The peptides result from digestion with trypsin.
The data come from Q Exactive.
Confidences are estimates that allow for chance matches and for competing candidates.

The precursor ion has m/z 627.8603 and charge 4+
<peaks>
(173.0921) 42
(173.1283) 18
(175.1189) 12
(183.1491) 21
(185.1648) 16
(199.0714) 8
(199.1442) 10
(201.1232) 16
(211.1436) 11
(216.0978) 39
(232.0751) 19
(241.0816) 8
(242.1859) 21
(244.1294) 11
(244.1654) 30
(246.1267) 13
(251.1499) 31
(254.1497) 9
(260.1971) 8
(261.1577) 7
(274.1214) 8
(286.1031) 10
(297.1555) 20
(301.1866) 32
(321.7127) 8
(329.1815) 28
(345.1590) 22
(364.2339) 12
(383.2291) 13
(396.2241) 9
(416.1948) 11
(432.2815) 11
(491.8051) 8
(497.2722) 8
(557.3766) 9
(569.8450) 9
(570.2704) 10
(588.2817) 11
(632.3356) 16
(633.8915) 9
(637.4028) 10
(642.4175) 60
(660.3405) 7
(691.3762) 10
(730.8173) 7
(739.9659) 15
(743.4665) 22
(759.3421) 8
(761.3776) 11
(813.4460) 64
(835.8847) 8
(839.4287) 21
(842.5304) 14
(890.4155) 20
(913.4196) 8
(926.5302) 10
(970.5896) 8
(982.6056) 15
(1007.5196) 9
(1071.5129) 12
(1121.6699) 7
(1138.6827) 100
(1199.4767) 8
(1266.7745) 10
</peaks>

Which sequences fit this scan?
1. TAAC[Carbamidomethyl]LAAGNTVVLKPAQVTPLTALK	0.99

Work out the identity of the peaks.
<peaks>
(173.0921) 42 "b2"
(173.1283) 18 "unassigned"
(175.1189) 12 "unassigned"
(183.1491) 21 "unassigned"
(185.1648) 16 "unassigned"
(199.0714) 8 "unassigned"
(199.1442) 10 "unassigned"
(201.1232) 16 "unassigned"
(211.1436) 11 "unassigned"
(216.0978) 39 "unassigned"
(232.0751) 19 "unassigned"
(241.0816) 8 "unassigned"
(242.1859) 21 "y2-18"
(244.1294) 11 "b3"
(244.1654) 30 "unassigned"
(246.1267) 13 "unassigned"
(251.1499) 31 "unassigned"
(254.1497) 9 "unassigned"
(260.1971) 8 "y2"
(261.1577) 7 "unassigned"
(274.1214) 8 "unassigned"
(286.1031) 10 "unassigned"
(297.1555) 20 "int(PAQ)"
(301.1866) 32 "unassigned"
(321.7127) 8 "y6^2+"
(329.1815) 28 "int(QVT)"
(345.1590) 22 "int(AC[Carbamidomethyl]L)"
(364.2339) 12 "unassigned"
(383.2291) 13 "int(PLTA)"
(396.2241) 9 "int(PAQV)"
(416.1948) 11 "int(AAC[Carbamidomethyl]L)"
(432.2815) 11 "y4"
(491.8051) 8 "unassigned"
(497.2722) 8 "int(PAQVT)"
(557.3766) 9 "unassigned"
(569.8450) 9 "y11^2+"
(570.2704) 10 "b6-18"
(588.2817) 11 "b6"
(632.3356) 16 "unassigned"
(633.8915) 9 "y12^2+"
(637.4028) 10 "unassigned"
(642.4175) 60 "y6"
(660.3405) 7 "unassigned"
(691.3762) 10 "unassigned"
(730.8173) 7 "unassigned"
(739.9659) 15 "y14^2+"
(743.4665) 22 "y7"
(759.3421) 8 "unassigned"
(761.3776) 11 "unassigned"
(813.4460) 64 "unassigned"
(835.8847) 8 "unassigned"
(839.4287) 21 "unassigned"
(842.5304) 14 "y8"
(890.4155) 20 "unassigned"
(913.4196) 8 "b10-18"
(926.5302) 10 "unassigned"
(970.5896) 8 "y9"
(982.6056) 15 "unassigned"
(1007.5196) 9 "unassigned"
(1071.5129) 12 "unassigned"
(1121.6699) 7 "unassigned"
(1138.6827) 100 "y11"
(1199.4767) 8 "unassigned"
(1266.7745) 10 "y12"
</peaks>

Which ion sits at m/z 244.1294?
m/z 244.1294 corresponds to b3, i.e. the first 3 residues (TAA), charge 1+.

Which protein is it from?
formyltetrahydrofolate dehydrogenase (aldh1l1, A0A8C4HCS5), residues 623 to 647.

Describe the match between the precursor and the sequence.
Theoretical m/z 627.8609; mass error -1.0 ppm.